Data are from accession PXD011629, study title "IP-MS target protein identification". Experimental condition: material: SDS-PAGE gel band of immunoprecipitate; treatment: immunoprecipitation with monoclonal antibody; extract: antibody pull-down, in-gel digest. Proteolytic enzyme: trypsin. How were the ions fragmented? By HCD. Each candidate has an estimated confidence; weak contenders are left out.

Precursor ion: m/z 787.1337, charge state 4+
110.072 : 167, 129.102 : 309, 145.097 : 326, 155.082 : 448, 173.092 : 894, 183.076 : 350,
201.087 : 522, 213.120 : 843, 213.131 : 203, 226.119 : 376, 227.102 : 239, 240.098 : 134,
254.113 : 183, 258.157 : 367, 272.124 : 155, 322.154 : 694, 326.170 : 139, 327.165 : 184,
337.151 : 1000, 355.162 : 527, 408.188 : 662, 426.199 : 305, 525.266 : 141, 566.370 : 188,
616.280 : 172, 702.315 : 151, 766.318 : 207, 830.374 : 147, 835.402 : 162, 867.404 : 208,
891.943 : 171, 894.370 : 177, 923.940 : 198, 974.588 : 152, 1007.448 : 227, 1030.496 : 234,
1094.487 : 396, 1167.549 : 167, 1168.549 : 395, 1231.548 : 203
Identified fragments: 110.072: immonium H; 173.092: a2+; 183.076: b2-H2O+; 201.087: b2+; 254.113: b3-H2O+; 258.157: y2-CH4SO+; 272.124: b3+; 322.154: y2+; 355.162: b4-H2O+; 426.199: b5-H2O+; 525.266: b6-H2O+; 616.280: y10++; 702.315: y6-CH4SO+; 766.318: y6+; 830.374: y7-CH4SO+; 835.402: y14-CH4SO++; 867.404: y14++; 891.943: y15-CH4SO++; 894.370: y7+; 923.940: y15++; 1007.448: y8+; 1030.496: y9-CH4SO+; 1094.487: y9+; 1167.549: y10-CH4SO+; 1168.549: b11-H2O+; 1231.548: y10+
Proposed peptides:
1) EAATAVEQEKEILLEM[Oxidation]IHSIQNSQDM[Oxidation]R: good, 90%
PTMs: oxidation on M16 and oxidation on M26; Monoisotopic mass: 3144.5067 Da; Bonds covered: 10 of 26; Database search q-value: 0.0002; Source protein: BAG family molecular chaperone regulator 2 (BAG2, O95816); Location: 44-70; Protein's organism: Homo sapiens; Residues the ladder does not order: E1-A2, T4-I12, L14-I17, N22-D25, M26-R27